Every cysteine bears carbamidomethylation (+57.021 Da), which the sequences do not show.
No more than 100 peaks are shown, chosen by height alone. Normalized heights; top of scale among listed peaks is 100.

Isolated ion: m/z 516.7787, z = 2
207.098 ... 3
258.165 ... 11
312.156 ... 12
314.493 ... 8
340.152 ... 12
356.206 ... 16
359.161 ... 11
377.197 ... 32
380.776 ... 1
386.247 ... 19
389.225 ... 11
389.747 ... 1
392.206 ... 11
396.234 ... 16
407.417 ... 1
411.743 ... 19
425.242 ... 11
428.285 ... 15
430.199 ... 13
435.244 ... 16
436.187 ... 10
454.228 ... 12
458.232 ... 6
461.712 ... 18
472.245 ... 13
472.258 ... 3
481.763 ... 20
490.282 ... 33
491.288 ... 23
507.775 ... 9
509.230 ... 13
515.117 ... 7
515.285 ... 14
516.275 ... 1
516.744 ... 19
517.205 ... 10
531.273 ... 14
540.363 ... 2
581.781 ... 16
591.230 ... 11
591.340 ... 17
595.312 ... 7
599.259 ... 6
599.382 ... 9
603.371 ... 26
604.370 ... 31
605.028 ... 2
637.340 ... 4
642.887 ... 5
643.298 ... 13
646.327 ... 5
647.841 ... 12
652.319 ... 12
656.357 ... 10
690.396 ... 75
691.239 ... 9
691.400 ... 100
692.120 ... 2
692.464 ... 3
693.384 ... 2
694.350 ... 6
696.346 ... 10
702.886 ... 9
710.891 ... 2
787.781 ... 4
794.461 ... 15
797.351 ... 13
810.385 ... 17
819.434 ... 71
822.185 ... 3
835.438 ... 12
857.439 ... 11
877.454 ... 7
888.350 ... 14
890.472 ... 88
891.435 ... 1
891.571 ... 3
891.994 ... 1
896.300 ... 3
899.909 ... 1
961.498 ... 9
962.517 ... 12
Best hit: AAAESLLAMR, probability 99%
Calculated monoisotopic mass: 1031.5434 Da
Error: -0.5 ppm
Matched intensity: 34%
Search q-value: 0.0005
From protein: FAD-binding domain-containing protein (CHLRE_16g690431v5, A8JAG1)
Residues: 375-384
Order taken from the database: A8-R10
Peak labels: y3 377.197; y4 490.282; y5 603.371; y6 690.396; y7 819.434; y8 890.472; y9 961.498; b5 430.199; b7 656.357; y9-18^2+ 472.258; p-18^2+ 507.775; y4 isotope 491.288

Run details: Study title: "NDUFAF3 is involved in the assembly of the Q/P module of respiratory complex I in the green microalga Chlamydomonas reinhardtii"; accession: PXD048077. Sample species: Chlamydomonas reinhardtii. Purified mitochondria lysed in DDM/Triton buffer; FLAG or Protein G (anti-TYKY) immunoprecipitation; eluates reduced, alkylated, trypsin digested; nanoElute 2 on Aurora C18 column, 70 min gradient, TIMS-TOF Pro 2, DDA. Experimental condition: material: purified mitochondria; extract: immunoprecipitation eluate. Digest: trypsin. Which instrument? Q Exactive.